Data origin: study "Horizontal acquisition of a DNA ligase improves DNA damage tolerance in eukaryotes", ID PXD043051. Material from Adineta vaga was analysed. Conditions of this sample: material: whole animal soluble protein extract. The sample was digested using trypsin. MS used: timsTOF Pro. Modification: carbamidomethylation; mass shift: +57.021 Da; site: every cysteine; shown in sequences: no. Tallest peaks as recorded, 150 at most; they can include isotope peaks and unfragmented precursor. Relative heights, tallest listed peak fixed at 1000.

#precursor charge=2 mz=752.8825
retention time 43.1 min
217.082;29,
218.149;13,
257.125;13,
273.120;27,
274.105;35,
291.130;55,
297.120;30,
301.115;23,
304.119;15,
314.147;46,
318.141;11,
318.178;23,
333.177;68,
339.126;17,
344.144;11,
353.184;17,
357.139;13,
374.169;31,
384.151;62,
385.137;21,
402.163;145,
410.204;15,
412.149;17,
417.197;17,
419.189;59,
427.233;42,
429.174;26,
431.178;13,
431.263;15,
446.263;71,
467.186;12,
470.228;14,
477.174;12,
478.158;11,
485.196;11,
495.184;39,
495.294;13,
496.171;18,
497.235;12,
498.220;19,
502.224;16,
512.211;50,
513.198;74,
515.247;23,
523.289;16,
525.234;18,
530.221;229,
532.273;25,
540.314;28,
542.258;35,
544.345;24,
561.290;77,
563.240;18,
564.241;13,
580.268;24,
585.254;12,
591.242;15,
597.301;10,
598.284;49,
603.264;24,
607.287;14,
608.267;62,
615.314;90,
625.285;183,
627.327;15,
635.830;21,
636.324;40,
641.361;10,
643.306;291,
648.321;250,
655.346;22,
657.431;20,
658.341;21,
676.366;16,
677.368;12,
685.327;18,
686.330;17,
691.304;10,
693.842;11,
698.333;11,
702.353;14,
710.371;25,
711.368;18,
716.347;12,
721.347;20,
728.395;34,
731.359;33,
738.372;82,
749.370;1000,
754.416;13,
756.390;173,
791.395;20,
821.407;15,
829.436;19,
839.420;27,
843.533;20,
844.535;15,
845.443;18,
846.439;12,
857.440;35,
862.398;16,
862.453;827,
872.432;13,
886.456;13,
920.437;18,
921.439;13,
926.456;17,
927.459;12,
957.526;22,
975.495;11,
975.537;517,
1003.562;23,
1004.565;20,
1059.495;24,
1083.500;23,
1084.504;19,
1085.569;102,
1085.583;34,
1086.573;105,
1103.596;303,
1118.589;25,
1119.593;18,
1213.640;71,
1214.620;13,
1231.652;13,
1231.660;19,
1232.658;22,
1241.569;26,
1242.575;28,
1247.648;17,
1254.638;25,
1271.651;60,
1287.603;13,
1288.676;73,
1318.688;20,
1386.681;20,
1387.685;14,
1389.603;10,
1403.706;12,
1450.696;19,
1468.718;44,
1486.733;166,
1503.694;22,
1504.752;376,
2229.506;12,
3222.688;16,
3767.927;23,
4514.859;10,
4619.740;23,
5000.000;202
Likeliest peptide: TDGQQITISDIDAK
Reliability: medium
Not ruled out: -
Fragment matches: y2 (218.149), y3 (333.177), y4 (446.263), y5 (561.290), y6 (648.321), y8 (862.453), y9 (975.537), y10 (1103.596), y11 (1231.660), y12 (1288.676), y13 (1403.706), y13²⁺ (702.353), b2 (217.082), b3 (274.105), b4 (402.163), b5 (530.221), b6 (643.306), b8 (857.440), b10 (1059.495), b12 (1287.603), y9-H2O (957.526), y10-H2O (1085.583), y10-NH3 (1086.573), y11-H2O (1213.640), y11-NH3 (1214.620), y12-NH3 (1271.651), y12-NH3²⁺ (636.324), y13-NH3 (1386.681), y13-NH3²⁺ (693.842), b4-H2O (384.151), b4-NH3 (385.137), b5-H2O (512.211), b5-NH3 (513.198), b8-H2O (839.420), b9-H2O (926.456), a4 (374.169), a5 (502.224), a6 (615.314), parent (1504.752), int. DGQ (301.115), int. DID (344.144), int. TISD (417.197), int. GQQI (427.233), int. DGQQ (429.174), int. SDID (431.178), b9-H2O iso1 (927.459), y11 iso1 (1232.658), y13-NH3 iso1 (1387.685)
Likely also present: ANAGADCSVILIGNK, charge 2, m/z 751.89; its peaks: b3 (257.125), b4 (314.147), y3 (318.178), y4 (431.263), y5 (544.345), y6 (657.431), y8 (843.533), y9 (1003.562), y10 (1118.589)